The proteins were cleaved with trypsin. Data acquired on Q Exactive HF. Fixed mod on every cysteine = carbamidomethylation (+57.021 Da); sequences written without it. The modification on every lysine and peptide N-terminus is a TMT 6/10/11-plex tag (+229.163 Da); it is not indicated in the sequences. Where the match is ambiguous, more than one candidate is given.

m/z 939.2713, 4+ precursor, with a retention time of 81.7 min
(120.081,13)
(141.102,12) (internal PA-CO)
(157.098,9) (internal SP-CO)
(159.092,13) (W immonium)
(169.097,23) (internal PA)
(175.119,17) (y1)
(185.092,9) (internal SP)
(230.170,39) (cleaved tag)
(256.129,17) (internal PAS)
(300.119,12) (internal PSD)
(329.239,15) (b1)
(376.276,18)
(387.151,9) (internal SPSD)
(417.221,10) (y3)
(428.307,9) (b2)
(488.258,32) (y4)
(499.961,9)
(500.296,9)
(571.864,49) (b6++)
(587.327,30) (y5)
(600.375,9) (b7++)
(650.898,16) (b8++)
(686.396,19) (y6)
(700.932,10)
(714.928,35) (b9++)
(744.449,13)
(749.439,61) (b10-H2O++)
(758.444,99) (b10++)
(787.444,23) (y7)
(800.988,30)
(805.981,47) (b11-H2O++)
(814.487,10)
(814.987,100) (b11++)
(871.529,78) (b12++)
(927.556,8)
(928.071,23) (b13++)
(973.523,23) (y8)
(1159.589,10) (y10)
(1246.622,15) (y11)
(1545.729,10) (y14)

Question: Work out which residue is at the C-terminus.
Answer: Arginine, R.

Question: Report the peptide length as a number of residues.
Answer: Residues: 31.

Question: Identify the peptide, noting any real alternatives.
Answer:
- VVIKEDGTQSLIIVPASPSDSGEWTVVAQNR, 99%